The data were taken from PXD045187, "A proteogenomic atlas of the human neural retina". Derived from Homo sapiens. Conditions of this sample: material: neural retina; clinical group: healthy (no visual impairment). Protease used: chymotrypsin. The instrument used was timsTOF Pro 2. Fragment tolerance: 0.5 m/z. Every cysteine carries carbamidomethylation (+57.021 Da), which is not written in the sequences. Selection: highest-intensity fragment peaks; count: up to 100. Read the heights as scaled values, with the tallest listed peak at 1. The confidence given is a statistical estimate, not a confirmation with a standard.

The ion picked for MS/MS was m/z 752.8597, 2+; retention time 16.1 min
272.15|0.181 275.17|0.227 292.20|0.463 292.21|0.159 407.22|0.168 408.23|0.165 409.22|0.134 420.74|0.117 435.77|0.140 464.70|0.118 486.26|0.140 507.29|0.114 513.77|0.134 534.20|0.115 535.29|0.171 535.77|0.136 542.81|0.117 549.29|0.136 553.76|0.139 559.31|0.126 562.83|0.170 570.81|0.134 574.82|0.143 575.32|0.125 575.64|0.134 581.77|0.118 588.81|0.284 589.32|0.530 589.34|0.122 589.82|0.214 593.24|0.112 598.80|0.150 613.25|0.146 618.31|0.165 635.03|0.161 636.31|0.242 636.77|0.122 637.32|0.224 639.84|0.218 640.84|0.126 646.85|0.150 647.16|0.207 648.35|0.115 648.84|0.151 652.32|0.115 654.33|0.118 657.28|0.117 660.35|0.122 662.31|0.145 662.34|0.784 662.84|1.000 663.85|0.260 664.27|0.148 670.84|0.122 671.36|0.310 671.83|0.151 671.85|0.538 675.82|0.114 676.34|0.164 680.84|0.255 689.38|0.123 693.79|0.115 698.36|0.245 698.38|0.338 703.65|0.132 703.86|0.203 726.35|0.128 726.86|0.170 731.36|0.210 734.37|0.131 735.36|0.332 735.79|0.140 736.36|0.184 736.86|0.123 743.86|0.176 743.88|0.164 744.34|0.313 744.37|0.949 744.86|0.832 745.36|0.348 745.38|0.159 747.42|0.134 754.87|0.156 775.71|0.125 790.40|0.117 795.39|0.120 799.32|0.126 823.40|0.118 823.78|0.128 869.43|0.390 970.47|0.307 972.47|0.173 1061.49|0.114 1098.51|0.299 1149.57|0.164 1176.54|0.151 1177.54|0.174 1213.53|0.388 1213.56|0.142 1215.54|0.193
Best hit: YKDQTGNNRVFY
Confidence: 0.99
Lower-ranked matches: none close
Calculated mass: 1503.7106 Da | Intensity explained: 24% | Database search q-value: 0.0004 | Protein's organism: Homo sapiens | Residues whose order the peaks leave open: G6-N7, N8-V10, F11-Y12
Annotated peaks: b11++ or y11-H2O++ 662.34; b2 292.20; y7 869.43; y10 1213.53; y5 698.38; parent-H2O++ 744.34; y11++ 671.36; y8 970.47; y9 1098.51; b5 636.31; b2-NH3 275.17; b4 535.29; b3 407.22; b5-H2O 618.31; b6-NH3 676.34; b10 1176.54; y6-NH3 795.39; a4 507.29